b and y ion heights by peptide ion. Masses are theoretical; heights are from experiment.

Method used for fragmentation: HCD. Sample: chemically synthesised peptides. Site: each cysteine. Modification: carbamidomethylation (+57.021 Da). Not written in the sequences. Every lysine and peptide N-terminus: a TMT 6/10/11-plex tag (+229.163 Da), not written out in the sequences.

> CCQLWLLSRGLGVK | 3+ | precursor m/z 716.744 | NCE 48
376.2757:100% [y1],390.2009:61% [b1],429.7898:2% [y6(2+)],475.3441:15% [y2],
532.3656:48% [y3],550.2315:42% [b2],586.3898:5% [y9(2+)],645.4497:11% [y4],
678.2901:100% [b3],679.4295:4% [y10(2+)],702.4711:26% [y5],723.8810:3% [b9(2+)],
791.3741:79% [b4],945.6043:3% [y7],977.4534:26% [b5],1090.5375:7% [b6],
1171.7725:3% [y9],1357.8517:3% [y10]

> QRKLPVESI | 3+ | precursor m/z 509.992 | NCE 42
132.1019:100% [y1],219.1339:97% [y2],257.6686:15% [b2(2+)],358.2288:29% [b1],
436.2975:29% [b3(2+)],492.8396:29% [b4(2+)],514.3299:26% [b2],541.3660:44% [b5(2+)],
544.2977:15% [y5],585.8740:9% [y8(2+)],590.9001:50% [b6(2+)],655.4214:62% [b7(2+)],
698.9374:12% [b8(2+)]

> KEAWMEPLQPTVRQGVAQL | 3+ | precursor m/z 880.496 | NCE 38
132.1019:4% [y1],260.1605:3% [y2],294.2177:4% [b1(2+)],331.1976:1% [y3],
358.7390:40% [b2(2+)],394.2575:61% [b3(2+)],487.2972:98% [b4(2+)],534.8116:1% [y10(2+)],
552.8174:65% [b5(2+)],587.4281:15% [b1],615.3461:2% [y6],617.3387:100% [b6(2+)],
665.8651:56% [b7(2+)],716.4707:16% [b2],722.4072:15% [b8(2+)],771.4471:6% [y7],
786.4365:9% [b9(2+)],787.5078:23% [b3],870.5156:4% [y8],971.5632:8% [y9],
973.5871:25% [b4],1068.6160:81% [y10],1104.6276:17% [b5],1105.6115:12% [b15(2+)],
1190.6642:2% [b17(2+)],1196.6746:13% [y11],1233.6702:18% [b6],1309.7587:6% [y12],
1406.8114:19% [y13],1443.8070:2% [b8],1535.8540:2% [y14]

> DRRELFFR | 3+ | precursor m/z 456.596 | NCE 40
175.1190:88% [y1],251.1528:5% [b2(2+)],291.6736:2% [y4(2+)],322.1874:15% [y2],
329.2033:8% [b3(2+)],345.1971:100% [b1],393.7246:2% [b4(2+)],434.2454:17% [y6(2+)],
450.2667:2% [b5(2+)],469.2558:27% [y3],501.2982:19% [b2],512.2960:15% [y7(2+)],
523.8008:4% [b6(2+)],582.3398:23% [y4],597.3351:16% [b7(2+)],711.3824:21% [y5],
867.4835:4% [y6]

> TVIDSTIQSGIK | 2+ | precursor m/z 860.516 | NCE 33
331.2179:64% [b1],376.2757:100% [y1],430.2863:78% [b2],489.3598:14% [y2],
543.3704:42% [b3],546.3813:35% [y3],633.4133:43% [y4],658.3973:92% [b4],
745.4293:16% [b5],761.4719:33% [y5],846.4770:25% [b6],874.5559:16% [y6],
959.5611:17% [b7],975.6036:10% [y7],1062.6356:40% [y8],1087.6196:14% [b8],
1174.6517:6% [b9],1177.6626:22% [y9],1231.6731:7% [b10],1290.7467:16% [y10],
1344.7572:7% [b11],1389.8151:7% [y11]

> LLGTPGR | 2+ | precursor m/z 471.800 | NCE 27
175.1190:90% [y1],329.1932:30% [y3],343.2543:90% [b1],430.2408:5% [y4],
456.3383:40% [b2],487.2623:50% [y5],513.3598:20% [b3],600.3464:65% [y6],
614.4075:100% [b4],768.4817:35% [b6]

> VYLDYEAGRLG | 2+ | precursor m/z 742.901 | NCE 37
189.1234:7% [y2],329.2386:42% [b1],345.2245:3% [y3],402.2459:6% [y4],
473.2831:38% [y5],492.3019:26% [b2],602.3256:5% [y6],605.3860:13% [b3],
648.8429:19% [b9(2+)],705.3849:2% [b10(2+)],720.4130:83% [b4],765.3890:100% [y7],
880.4159:15% [y8],883.4763:22% [b5],993.5000:14% [y9],1012.5189:28% [b6],
1083.5560:7% [b7],1140.5775:7% [b8],1156.5634:40% [y10]

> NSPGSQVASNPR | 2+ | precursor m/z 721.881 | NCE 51
175.1190:55% [y1],272.1717:65% [y2],344.2131:100% [b1],386.2146:13% [y3],
431.2452:79% [b2],473.2467:12% [y4],544.2838:11% [y5],585.3194:39% [b4],
643.3522:11% [y6],672.3514:37% [b5],771.4108:4% [y7],800.4100:43% [b6],
899.4784:5% [b7],915.4643:7% [y9],1012.5170:7% [y10]

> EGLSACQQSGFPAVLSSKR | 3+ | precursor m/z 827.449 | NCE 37
175.1190:24% [y1],266.6920:2% [y2(2+)],310.2081:3% [y3(2+)],353.7241:5% [y4(2+)],
359.2128:31% [b1],410.2661:7% [y5(2+)],416.2343:21% [b2],459.8003:6% [y6(2+)],
529.3184:43% [b3],532.3768:3% [y2],543.8453:100% [y8(2+)],616.3503:54% [b4],
617.3795:20% [y9(2+)],619.4089:6% [y3],645.8902:12% [y10(2+)],687.3875:79% [b5],
689.4062:30% [y11(2+)],706.4409:20% [y4],753.4355:5% [y12(2+)],817.4648:8% [y13(2+)],
819.5250:20% [y5],847.4181:50% [b6],897.4801:7% [y14(2+)],918.5934:13% [y6],
932.9987:5% [y15(2+)],975.4767:30% [b7],976.5147:18% [y16(2+)],989.6305:13% [y7],
1033.0568:2% [y17(2+)],1061.5675:7% [y18(2+)],1086.6832:89% [y8],1103.5353:9% [b8],
1153.6144:9% [b18(2+)],1190.5673:6% [b9],1233.7517:7% [y9],1247.5887:16% [b10],
1290.7732:12% [y10],1377.8052:12% [y11],1394.6572:7% [b11],1505.8638:2% [y12]

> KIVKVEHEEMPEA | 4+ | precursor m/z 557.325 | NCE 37
219.0975:2% [y2],294.2177:2% [b1(2+)],316.1503:21% [y3],350.7597:2% [b2(2+)],
386.2843:3% [b4(3+)],400.2939:2% [b3(2+)],419.3072:3% [b5(3+)],447.1908:2% [y4],
462.3214:30% [b6(3+)],508.0077:47% [b7(3+)],551.0219:56% [b8(3+)],578.9229:4% [b4(2+)],
587.4281:1% [b1],594.0361:100% [b9(3+)],637.7162:12% [b10(3+)],692.9784:12% [b6(2+)],
761.5078:3% [b7(2+)],826.0291:2% [b8(2+)],890.5504:2% [b9(2+)]

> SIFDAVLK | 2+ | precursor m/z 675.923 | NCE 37
317.2022:62% [b1],376.2757:75% [y1],430.2863:54% [b2],461.2840:4% [y6(2+)],
489.3598:62% [y2],577.3547:21% [b3],588.4282:25% [y3],659.4653:79% [y4],
692.3817:100% [b4],763.4188:46% [b5],774.4922:21% [y5],862.4872:42% [b6],
921.5607:33% [y6],975.5712:21% [b7],1034.6448:12% [y7]